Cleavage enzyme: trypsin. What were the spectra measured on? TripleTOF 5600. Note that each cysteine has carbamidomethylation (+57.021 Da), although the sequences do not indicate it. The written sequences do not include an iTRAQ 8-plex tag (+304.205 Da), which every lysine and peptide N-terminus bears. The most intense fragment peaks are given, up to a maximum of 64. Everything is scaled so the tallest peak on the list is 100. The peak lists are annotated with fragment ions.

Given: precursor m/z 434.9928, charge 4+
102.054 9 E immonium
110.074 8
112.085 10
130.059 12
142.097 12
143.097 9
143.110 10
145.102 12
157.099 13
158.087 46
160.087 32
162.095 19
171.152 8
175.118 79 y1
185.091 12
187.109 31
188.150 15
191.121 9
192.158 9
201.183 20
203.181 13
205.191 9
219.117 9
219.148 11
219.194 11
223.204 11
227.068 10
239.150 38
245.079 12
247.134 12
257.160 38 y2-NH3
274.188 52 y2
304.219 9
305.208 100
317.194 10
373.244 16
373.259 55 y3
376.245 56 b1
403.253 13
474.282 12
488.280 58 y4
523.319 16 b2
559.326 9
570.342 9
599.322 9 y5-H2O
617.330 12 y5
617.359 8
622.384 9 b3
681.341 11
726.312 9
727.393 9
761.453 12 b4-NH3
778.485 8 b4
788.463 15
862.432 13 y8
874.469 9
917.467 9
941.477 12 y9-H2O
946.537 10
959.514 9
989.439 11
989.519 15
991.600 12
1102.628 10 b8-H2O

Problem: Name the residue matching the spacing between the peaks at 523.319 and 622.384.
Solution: Observed difference: 99.065. Matching residue: valine (V). Residue mass: 99.068.

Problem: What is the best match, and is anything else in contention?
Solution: AFVRPSGTEDVVR - 99%